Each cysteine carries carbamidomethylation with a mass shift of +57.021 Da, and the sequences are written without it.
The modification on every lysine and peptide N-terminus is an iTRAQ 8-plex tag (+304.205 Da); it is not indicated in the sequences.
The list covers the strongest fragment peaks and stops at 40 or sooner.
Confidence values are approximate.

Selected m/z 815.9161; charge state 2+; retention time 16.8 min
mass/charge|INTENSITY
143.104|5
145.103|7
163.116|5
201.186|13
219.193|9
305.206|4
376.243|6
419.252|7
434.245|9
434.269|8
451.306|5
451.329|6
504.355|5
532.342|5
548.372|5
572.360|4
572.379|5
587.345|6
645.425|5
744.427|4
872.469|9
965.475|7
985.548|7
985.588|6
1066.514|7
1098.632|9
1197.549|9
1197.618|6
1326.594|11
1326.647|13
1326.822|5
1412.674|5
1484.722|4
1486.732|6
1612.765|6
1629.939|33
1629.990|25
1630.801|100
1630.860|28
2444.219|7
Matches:
  EMTGSGIFSGNAR	fairly high, 90%
Modifications: only the fixed ones | Calculated monoisotopic mass: 1629.8088 Da | Precursor mass error: +5.4 ppm | Intensity explained: 5% | Bond coverage: 3 of 12 | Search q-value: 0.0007 | Measured neutral mass: 1629.818 Da | Order not shown by the fragments: G4-R13
Fragment assignments: 965.48 y10; 1066.51 y11; 1197.55 y12

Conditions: The sample material stems from Arachis hypogaea. Experimental condition: run type: fraction series; material: shell; extract: high-pH reversed-phase peptide fraction; itraq channels: mixed treatment conditions. Digestion of the proteins employed trypsin. Note that the instrument was TripleTOF 5600.